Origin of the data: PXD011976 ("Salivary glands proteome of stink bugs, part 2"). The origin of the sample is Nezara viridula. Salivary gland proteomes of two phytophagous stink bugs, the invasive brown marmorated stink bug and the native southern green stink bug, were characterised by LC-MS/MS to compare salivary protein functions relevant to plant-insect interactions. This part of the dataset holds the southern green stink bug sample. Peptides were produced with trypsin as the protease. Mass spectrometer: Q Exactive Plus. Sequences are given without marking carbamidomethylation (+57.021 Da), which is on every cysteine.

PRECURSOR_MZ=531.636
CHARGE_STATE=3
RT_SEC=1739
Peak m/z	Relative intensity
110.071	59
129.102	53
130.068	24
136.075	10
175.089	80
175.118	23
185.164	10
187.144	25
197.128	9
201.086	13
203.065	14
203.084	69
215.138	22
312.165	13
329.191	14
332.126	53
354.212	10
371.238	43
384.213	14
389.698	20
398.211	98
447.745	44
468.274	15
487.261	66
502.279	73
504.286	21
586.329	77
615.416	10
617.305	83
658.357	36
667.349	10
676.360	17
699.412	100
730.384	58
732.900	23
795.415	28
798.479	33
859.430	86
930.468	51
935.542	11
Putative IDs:
1) KLEMGVHVLVGTPGR	99%
Modified residues: none
Share of listed intensity explained: 47%
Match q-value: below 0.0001
From protein: Eukaryotic initiation factor 4A (NEZAVI_LOCUS6332, A0A9P0H688)
Protein's organism: Nezara viridula
Observed mass: 1591.886 Da
Peak labels: 110.07: H immonium, 175.12: y1, 312.17: y3-NH3, 329.19: y3, 389.70: b7-NH3 2+, 398.21: b7 2+, 447.75: b8 2+, 468.27: y9 2+, 487.26: y5, 504.29: b9 2+, 586.33: y6, 658.36: b6, 667.35: y13-H2O 2+, 676.36: y13 2+, 699.41: y7, 732.90: y14 2+, 795.42: b7, 798.48: y8, 935.54: y9